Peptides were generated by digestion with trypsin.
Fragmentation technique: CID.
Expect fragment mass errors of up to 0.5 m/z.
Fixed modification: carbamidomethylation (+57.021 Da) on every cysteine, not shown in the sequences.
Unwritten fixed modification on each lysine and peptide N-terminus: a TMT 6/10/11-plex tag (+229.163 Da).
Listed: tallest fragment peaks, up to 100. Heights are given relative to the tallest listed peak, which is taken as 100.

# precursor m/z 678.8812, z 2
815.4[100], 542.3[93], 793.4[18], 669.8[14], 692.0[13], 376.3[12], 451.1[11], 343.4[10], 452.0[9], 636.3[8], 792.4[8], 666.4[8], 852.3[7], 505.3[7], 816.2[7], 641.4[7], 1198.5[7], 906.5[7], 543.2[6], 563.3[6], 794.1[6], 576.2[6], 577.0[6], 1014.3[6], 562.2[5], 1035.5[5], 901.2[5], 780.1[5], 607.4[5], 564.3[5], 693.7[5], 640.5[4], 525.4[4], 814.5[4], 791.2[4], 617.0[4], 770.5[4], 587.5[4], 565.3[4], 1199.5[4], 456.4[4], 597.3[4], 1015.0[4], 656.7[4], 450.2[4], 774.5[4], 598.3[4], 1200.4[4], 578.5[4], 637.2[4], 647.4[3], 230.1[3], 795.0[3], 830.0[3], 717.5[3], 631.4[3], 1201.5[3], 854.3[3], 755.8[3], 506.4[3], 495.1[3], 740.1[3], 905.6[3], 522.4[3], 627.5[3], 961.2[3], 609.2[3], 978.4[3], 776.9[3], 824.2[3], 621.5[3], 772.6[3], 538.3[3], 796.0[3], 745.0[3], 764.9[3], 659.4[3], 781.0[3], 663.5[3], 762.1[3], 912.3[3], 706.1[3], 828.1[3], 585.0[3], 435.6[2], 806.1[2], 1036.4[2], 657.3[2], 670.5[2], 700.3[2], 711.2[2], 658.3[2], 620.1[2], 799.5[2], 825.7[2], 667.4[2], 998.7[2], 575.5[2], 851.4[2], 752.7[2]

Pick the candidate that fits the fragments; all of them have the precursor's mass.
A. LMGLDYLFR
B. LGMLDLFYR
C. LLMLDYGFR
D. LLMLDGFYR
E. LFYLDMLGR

(C)
How many b and y ions match? 5 for A, 3 for B, 13 for C, 11 for D and 2 for E.

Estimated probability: 99%
What each peak is:
mz,ion
343.4,b1
451.1,y7²⁺
456.4,b2
542.3,y4
543.2,y4+i
657.3,y5
669.8,precursor-H2O²⁺
700.3,b4
815.4,b5
816.2,b5+i
978.4,b6
1035.5,b7
1036.4,b7+i